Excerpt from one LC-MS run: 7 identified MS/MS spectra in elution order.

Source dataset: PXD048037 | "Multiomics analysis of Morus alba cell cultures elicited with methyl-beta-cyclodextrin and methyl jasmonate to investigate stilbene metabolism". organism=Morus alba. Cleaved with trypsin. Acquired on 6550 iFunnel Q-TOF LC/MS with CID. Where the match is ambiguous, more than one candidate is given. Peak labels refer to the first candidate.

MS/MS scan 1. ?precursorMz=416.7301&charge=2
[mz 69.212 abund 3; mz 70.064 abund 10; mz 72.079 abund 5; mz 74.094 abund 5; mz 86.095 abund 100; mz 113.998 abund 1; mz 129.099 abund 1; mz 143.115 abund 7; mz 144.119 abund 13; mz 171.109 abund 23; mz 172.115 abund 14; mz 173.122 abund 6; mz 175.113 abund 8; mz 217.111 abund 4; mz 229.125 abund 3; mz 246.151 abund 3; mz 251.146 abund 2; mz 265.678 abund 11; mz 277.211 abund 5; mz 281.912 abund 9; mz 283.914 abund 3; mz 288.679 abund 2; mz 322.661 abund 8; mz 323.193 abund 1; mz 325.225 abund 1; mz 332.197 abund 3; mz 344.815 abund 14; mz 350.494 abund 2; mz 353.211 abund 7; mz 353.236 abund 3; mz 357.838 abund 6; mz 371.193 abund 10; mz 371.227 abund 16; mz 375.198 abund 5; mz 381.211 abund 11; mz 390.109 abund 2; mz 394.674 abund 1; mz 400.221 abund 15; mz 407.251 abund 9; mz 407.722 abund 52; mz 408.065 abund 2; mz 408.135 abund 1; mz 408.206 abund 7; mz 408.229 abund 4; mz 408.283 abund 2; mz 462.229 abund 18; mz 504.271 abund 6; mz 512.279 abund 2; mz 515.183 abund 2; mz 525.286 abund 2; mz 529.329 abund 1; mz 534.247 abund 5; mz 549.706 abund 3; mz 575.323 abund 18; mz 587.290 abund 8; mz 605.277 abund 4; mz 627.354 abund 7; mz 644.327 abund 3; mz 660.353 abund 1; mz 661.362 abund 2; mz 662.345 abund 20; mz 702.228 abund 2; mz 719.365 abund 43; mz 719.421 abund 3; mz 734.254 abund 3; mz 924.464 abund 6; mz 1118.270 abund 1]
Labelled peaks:
y(2) +AR	246.151
y(3) +E	375.198
y(4) +S	462.229
y(6) +SL	662.345
y(7) +G	719.365
b(2) +IG	171.109
b(4) +SL	371.227
y(2)-NH3	229.125
y(6)-H2O	644.327
a(2)	143.115
p-H2O++	407.722
imm L/I	86.095
ID: IGSLSEAR
Estimated probability: 99%
Close rivals: nothing close
Mods: none; Mass error: +0.7 ppm; Cleavages seen: 5 of 7; Neutral mass: 831.446 Da

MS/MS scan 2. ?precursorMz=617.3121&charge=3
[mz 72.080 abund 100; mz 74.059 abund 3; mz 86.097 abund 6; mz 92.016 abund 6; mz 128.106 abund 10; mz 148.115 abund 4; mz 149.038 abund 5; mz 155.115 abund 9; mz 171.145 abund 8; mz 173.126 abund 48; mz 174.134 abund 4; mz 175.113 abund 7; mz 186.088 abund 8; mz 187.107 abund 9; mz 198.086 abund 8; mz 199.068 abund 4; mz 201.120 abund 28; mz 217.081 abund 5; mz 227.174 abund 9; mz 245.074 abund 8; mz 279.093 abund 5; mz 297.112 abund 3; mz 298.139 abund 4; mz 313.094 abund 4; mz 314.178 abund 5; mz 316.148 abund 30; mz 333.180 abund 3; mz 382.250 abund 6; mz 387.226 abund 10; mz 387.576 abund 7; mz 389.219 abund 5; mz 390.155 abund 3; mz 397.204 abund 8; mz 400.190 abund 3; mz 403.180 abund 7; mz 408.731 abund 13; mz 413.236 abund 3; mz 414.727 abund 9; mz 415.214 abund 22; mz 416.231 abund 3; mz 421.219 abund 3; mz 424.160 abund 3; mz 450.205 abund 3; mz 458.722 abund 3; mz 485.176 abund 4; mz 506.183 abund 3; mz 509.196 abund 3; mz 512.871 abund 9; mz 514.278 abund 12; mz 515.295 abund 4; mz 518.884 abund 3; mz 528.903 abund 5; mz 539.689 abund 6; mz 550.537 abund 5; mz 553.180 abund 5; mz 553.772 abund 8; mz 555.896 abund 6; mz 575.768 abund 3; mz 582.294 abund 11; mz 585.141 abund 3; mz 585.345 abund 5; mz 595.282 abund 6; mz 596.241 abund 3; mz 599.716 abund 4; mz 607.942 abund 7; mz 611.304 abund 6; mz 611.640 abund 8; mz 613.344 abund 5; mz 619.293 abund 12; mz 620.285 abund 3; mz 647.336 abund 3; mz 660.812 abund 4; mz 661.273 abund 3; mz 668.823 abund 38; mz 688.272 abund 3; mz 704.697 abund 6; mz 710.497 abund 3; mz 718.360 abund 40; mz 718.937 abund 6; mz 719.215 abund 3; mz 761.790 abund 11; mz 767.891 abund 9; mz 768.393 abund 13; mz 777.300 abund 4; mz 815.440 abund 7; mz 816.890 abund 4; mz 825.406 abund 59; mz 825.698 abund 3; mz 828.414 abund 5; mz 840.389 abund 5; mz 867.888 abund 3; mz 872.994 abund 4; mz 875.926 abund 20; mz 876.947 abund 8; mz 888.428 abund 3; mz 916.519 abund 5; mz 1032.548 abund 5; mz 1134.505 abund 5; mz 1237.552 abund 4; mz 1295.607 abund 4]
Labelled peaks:
y(7)++	414.727
y(9)++ +YD	553.772
y(10) +M	1237.552
y(10)++	619.293
y(11)++ +V	668.823
y(12)++ +V	718.360
y(13)++ +V	767.891
y(14)++ +D	825.406
y(15)++ +T	875.926
b(2) +VT	201.120
b(3) +D	316.148
b(4) +V	415.214
b(5) +V	514.278
b(6) +V	613.344
y(14)-NH3++	816.890
b(3)-H2O	298.139
b(4)-H2O	397.204
a(2)	173.126
p-H2O+++	611.304
p-NH3+++	611.640
TD-H2O internal	199.068
TD internal	217.081
DVVV internal	413.236
imm V	72.080
imm T	74.059
y(13)++ 13C	768.393
ID: VTDVVVMYDQNTGRPR
Estimated probability: 99%
Close rivals: nothing close
Mods: none; Mass error: -0.4 ppm; Cleavages seen: 8 of 15; Neutral mass: 1848.914 Da

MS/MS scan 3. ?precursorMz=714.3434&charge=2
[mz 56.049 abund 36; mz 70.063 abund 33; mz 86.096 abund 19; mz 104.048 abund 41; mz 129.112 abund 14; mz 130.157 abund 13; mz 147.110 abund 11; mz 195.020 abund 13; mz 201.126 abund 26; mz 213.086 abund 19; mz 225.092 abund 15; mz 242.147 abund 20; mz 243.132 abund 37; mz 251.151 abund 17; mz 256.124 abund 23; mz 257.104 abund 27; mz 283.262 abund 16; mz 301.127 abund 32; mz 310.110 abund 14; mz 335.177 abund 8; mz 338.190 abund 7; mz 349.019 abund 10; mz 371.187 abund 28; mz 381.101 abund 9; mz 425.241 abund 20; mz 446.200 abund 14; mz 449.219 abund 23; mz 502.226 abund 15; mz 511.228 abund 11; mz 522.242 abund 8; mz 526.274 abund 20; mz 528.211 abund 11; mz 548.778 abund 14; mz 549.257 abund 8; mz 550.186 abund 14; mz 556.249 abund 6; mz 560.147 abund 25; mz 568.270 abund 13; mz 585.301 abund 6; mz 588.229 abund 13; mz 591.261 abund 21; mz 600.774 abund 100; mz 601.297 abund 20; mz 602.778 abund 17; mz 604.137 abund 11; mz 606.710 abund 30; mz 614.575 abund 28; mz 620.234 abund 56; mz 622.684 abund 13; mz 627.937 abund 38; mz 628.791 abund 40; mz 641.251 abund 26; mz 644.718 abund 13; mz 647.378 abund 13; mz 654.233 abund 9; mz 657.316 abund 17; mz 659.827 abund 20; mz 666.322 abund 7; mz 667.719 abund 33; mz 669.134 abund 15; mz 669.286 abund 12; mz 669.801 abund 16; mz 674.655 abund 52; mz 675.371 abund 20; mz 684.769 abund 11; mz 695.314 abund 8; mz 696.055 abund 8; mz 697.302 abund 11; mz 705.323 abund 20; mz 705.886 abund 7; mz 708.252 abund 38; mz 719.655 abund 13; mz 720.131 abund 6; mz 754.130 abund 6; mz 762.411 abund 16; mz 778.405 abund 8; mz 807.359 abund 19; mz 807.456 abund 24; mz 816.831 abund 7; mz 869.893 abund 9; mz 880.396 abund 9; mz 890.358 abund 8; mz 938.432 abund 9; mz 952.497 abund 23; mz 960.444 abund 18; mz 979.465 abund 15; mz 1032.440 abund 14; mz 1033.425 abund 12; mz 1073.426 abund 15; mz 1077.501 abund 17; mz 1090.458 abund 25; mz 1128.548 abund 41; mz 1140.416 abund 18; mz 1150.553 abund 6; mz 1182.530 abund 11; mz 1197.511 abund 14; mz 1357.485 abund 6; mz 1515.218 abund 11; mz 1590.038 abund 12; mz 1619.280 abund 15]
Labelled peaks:
y(3) +MGK	335.177
y(4) +N	449.219
y(8)	890.358
y(9)++ +L	502.226
y(10) +S	1090.458
b(4)	425.241
b(6) +LH	675.371
b(6)++	338.190
b(7) +S	762.411
b(9) +GC[Carbamidomethyl]	979.465
p-H2O++	705.323
imm L/I	86.096
ID: [Gln->pyro-Glu]-QILSLHSGC[Carbamidomethyl]NMGK
Estimated probability: 90%
Close rivals: nothing close
Mods: cyclisation to pyroglutamate on the N-terminus and carbamidomethylation on C9; Mass error: +1.8 ppm; Cleavages seen: 7 of 12; Neutral mass: 1426.672 Da

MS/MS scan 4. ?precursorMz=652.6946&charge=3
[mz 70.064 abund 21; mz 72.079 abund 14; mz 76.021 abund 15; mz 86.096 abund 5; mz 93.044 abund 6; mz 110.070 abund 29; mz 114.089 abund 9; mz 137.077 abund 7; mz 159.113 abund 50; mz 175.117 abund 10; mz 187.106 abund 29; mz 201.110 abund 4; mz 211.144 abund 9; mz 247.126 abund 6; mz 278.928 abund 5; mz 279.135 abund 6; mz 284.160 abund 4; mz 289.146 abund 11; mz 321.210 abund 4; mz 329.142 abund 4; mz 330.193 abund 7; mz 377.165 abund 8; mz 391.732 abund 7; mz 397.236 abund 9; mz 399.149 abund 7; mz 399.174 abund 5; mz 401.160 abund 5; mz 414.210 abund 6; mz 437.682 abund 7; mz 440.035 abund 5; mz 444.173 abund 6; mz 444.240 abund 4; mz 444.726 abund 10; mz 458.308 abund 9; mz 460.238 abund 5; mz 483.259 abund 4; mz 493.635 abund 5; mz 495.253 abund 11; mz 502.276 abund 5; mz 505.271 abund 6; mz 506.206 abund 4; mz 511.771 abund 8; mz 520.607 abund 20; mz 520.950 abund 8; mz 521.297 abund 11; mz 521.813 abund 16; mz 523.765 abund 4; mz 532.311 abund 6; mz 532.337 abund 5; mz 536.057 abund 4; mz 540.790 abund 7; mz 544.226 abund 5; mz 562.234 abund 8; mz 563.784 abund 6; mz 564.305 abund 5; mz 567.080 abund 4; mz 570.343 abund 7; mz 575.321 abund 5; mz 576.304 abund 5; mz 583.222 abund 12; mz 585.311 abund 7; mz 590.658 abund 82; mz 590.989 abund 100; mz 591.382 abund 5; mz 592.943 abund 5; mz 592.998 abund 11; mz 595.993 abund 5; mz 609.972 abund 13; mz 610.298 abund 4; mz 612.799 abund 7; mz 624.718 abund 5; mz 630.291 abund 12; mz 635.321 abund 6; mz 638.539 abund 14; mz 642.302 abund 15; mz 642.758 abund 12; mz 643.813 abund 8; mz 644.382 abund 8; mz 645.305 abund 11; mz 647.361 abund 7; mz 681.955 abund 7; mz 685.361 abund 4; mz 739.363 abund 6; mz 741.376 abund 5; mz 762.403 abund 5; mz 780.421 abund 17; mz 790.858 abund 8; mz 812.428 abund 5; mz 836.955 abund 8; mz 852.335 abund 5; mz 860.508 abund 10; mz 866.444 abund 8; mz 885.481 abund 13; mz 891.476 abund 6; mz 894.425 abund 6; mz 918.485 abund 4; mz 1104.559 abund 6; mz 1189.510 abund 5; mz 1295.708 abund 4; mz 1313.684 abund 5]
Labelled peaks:
y(1) +R	175.117
y(4) +ALV	458.308
y(5) +W	644.382
y(10)++	647.361
y(12)++ +HE	780.421
y(13)++ +L	836.955
y(14)++ +P	885.481
y(14)+++	590.658
b(2) +SV	187.106
b(3) +P	284.160
b(7)	762.403
b(15)++	891.476
a(2)	159.113
YLH internal	414.210
imm P	70.064
imm V	72.079
imm L/I	86.096
imm H	110.070
y(14)+++ 13C	590.989
ID: SVPLHEVYLHHWALVR
Estimated probability: 99%
Close rivals: nothing close
Mods: none; Mass error: +4.6 ppm; Cleavages seen: 8 of 15; Neutral mass: 1955.062 Da

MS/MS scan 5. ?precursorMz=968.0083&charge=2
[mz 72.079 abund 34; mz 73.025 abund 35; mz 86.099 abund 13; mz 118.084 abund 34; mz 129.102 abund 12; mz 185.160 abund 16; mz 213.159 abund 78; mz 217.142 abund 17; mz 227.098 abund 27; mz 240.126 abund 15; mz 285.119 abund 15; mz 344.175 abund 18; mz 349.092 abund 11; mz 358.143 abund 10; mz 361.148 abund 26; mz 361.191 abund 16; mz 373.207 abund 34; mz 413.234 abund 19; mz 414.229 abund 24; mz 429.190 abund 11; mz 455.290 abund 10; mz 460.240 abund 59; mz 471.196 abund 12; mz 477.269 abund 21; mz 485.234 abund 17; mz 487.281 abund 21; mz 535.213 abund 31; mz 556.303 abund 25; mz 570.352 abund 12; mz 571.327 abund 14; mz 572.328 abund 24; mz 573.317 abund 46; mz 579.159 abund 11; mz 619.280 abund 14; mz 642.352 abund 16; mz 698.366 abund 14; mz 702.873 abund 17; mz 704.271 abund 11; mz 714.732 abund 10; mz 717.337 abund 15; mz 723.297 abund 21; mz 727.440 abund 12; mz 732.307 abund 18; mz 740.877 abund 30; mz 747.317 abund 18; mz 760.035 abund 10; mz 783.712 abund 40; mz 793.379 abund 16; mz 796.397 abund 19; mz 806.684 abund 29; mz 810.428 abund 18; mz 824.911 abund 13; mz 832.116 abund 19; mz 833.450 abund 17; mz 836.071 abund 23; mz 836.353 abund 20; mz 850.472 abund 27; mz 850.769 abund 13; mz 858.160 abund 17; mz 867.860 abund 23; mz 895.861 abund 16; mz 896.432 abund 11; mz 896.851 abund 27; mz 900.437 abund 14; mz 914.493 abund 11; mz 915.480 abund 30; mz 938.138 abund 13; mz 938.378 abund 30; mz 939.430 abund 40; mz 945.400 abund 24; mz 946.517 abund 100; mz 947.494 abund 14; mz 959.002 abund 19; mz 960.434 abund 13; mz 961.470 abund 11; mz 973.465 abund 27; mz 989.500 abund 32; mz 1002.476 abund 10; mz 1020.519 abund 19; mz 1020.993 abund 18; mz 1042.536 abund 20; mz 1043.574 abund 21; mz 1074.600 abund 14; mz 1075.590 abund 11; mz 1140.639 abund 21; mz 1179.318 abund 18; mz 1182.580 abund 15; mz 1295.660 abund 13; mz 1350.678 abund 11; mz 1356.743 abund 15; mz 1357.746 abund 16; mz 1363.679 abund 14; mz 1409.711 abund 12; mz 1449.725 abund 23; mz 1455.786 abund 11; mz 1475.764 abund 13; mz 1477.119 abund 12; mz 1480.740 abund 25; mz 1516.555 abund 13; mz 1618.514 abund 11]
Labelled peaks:
y(3) +PEK	373.207
y(4) +S	460.240
y(5) +I	573.317
y(8) +PYL	946.517
y(9) +Q	1074.600
y(12) +DGY	1409.711
y(13) +A	1480.740
y(13)++	740.877
b(2) +IV	213.159
b(4) +LE	455.290
b(7) +ADG	698.366
b(9) +YQ	989.500
b(13)	1475.764
y(1)-H2O	129.102
y(5)-NH3	556.303
y(14)-H2O++	796.397
p-H2O++	959.002
YLIS internal	477.269
imm V	72.079
imm L/I	86.099
ID: IVLEADGYQPYLISPEK
Estimated probability: 99%
Close rivals: nothing close
Mods: none; Mass error: -0.9 ppm; Cleavages seen: 9 of 16; Neutral mass: 1934.002 Da

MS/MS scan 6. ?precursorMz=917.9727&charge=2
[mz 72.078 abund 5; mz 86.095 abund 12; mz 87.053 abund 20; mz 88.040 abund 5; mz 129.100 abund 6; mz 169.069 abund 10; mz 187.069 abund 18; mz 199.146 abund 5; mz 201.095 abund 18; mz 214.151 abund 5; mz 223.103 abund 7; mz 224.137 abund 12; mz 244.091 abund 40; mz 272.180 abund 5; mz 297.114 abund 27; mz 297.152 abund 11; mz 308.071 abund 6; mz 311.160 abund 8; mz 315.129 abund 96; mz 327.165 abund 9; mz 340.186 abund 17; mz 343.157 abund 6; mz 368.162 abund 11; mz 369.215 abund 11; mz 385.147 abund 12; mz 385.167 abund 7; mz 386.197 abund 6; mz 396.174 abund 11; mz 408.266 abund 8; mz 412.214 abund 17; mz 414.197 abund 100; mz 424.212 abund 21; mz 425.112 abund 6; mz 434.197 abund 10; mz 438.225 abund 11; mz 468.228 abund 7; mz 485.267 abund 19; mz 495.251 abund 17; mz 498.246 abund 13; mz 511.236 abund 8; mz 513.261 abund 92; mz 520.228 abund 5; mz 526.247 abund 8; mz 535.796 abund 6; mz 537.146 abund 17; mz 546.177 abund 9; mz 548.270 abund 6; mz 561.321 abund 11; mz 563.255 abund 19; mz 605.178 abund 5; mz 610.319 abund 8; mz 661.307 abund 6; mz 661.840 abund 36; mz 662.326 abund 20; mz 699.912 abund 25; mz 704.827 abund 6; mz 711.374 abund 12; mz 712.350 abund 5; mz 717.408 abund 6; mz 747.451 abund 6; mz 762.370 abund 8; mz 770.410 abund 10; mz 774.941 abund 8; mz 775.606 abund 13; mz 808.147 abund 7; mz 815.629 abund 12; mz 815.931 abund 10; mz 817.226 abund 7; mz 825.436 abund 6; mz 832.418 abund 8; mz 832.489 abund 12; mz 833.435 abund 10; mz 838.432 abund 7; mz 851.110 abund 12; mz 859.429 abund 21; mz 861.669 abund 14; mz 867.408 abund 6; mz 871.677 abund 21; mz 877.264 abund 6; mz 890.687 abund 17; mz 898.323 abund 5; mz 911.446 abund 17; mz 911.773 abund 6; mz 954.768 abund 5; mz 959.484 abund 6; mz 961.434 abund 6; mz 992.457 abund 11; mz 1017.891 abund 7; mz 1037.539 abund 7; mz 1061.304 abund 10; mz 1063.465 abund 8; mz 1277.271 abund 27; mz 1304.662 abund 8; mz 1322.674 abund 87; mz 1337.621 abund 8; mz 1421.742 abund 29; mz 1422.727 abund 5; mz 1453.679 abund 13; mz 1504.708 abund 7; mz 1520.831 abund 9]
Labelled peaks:
y(5)	561.321
y(9)	1037.539
y(12) +PTS	1322.674
y(12)++	661.840
y(13) +V	1421.742
y(14) +V	1520.831
b(2) +DA	187.069
b(3) +G	244.091
b(4) +A	315.129
b(5) +V	414.197
b(6) +V	513.261
b(7) +P	610.319
b(8) +T	711.374
b(15)	1504.708
y(1)-H2O	129.100
y(12)-H2O	1304.662
y(16)-H2O++	815.931
b(4)-H2O	297.114
b(6)-H2O	495.251
a(1)	88.040
a(6)	485.267
imm V	72.078
imm L/I	86.095
ID: DAGAVVPTSYEALETAIK
Estimated probability: 99%
Close rivals: nothing close
Mods: none; Mass error: -2.8 ppm; Cleavages seen: 10 of 17; Neutral mass: 1833.931 Da

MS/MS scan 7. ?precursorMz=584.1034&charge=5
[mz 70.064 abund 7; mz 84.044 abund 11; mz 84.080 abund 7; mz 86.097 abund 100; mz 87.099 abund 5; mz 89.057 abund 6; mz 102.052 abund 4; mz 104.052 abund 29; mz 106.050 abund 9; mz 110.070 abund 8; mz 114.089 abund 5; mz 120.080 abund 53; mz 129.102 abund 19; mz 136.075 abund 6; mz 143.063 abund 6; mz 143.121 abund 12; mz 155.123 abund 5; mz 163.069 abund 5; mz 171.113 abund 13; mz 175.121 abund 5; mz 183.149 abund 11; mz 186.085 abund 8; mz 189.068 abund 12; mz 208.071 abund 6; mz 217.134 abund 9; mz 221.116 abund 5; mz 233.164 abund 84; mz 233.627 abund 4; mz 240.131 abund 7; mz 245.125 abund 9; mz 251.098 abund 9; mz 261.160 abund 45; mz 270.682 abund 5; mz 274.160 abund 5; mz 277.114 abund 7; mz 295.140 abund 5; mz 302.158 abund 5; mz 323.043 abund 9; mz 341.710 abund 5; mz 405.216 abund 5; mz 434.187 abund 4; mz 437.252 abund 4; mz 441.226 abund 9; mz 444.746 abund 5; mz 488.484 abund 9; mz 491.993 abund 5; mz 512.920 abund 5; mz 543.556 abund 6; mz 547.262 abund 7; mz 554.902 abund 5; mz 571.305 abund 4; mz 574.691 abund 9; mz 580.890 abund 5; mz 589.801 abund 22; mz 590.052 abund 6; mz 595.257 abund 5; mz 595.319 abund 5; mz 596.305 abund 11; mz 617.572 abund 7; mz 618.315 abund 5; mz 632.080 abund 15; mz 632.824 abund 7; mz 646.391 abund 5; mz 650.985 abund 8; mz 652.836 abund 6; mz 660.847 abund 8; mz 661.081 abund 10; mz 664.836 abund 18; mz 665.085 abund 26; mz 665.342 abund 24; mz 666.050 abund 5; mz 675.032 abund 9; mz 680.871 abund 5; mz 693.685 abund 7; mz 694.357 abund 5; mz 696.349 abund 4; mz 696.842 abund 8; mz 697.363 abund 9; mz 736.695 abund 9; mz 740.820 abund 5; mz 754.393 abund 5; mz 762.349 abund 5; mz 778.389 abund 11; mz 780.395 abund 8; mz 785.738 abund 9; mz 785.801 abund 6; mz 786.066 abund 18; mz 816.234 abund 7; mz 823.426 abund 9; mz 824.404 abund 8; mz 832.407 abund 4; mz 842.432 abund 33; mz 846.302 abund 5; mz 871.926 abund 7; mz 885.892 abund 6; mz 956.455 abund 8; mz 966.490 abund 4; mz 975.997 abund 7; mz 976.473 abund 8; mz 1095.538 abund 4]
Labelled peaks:
y(1) +R	175.121
y(3) +EH	441.226
y(3)++	221.116
y(10)++	596.305
y(11)++ +L	652.836
y(12)++ +S	696.349
y(17)++	975.997
y(17)+++	650.985
y(18)+++ +K	693.685
y(19)+++ +E	736.695
y(20)+++ +F	785.738
y(21)+++ +L	823.426
y(22)+++ +G	842.432
b(2) +FI	261.160
b(20)+++	754.393
y(19)-H2O++	1095.538
a(2)	233.164
GL internal	171.113
MG internal	189.068
FEK internal	405.216
SLVH internal	437.252
imm P	70.064
imm E-H2O	84.044
imm K-NH3	84.080
imm L/I	86.097
imm M	104.052
imm H	110.070
imm F	120.080
imm Y	136.075
imm L/I 13C	87.099
y(20)+++ 13C	786.066
ID: FIMGLFEKPLADYSLVHELGSQEHR
Estimated probability: 99%
Close rivals: nothing close
Mods: none; Mass error: +5.7 ppm; Cleavages seen: 13 of 24; Neutral mass: 2915.481 Da